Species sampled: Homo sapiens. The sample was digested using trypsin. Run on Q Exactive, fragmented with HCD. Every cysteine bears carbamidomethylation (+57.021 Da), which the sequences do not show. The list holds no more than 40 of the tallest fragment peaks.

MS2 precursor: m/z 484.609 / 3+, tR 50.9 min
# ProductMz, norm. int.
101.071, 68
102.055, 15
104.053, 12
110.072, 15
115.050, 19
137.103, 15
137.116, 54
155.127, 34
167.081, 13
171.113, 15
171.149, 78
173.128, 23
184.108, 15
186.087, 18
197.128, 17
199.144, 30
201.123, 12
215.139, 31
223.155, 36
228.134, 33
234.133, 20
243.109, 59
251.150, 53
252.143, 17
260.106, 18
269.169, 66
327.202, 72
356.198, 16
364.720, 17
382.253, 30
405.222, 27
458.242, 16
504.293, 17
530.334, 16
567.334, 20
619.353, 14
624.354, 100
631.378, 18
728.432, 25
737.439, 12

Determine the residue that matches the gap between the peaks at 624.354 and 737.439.
The match is leucine or isoleucine (L/I): gap 113.085, residue mass 113.084.

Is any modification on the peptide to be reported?
Modified: yes (a heavy SILAC label on K14).

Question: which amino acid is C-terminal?
Lysine, K.

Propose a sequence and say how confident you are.
VVQMLGSLGGQINK[Label:13C(6)15N(2)]
Conf.: near certain
Runners-up: -

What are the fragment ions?
155.127 y(1), 269.169 y(2), 382.253 y(3), 567.334 y(5), 624.354 y(6), 737.439 y(7), 199.144 b(2), 327.202 b(3), 458.242 b(4), 137.116 y(1)-H2O, 252.143 y(2)-NH3, 171.149 a(2), 115.050 internal GG, 171.113 internal LG, 173.128 internal SL-CO, 186.087 internal GQ, 201.123 internal SL, 228.134 internal VQ, 243.109 internal GGQ, 260.106 internal QM, 101.071 immonium Q, 104.053 immonium M